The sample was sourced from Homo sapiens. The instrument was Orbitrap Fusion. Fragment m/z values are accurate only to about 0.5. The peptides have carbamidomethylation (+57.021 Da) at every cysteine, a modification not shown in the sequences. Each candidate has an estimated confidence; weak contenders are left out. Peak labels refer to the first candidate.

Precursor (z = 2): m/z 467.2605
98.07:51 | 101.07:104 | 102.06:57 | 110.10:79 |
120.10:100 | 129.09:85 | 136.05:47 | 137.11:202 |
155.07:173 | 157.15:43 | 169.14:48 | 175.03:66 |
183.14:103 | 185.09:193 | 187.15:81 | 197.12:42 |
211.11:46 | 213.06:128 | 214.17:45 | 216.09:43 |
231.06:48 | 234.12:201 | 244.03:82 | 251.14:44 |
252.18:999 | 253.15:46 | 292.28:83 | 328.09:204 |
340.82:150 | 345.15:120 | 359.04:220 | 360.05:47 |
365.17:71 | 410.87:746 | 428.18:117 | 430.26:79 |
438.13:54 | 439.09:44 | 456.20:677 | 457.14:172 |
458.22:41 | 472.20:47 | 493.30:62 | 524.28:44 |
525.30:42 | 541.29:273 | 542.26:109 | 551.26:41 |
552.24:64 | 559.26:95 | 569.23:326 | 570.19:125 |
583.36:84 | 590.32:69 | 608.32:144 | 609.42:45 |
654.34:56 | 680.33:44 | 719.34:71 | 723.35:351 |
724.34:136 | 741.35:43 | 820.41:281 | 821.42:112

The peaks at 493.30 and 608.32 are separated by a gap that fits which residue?
The interval measures 115.02 and matches aspartate (D), residue mass 115.03.

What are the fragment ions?
137.11: y1-H2O; 155.07: y1; 183.14: a2; 211.11: b2; 234.12: y2-H2O; 252.18: y2; 365.17: y3; 410.87: y7^2+; 493.30: y4; 541.29: a5; 551.26: b5-H2O; 552.24: b5-NH3; 569.23: b5; 570.19: b5 13C; 590.32: y5-H2O; 608.32: y5; 609.42: y5 13C; 654.34: a6; 723.35: y6; 724.34: y6 13C; 820.41: y7; 821.42: y7 13C

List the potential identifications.
LPDDQIPK(+8) - 0.99

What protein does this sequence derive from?
ATP-dependent 6-phosphofructokinase, platelet type (PFKP, Q01813), residues 401 to 408.

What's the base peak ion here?
The ion y2 gives the peak at m/z 252.18; it corresponds to the last 2 residues (PK), charge 1+.

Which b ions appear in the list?
b2 and b5.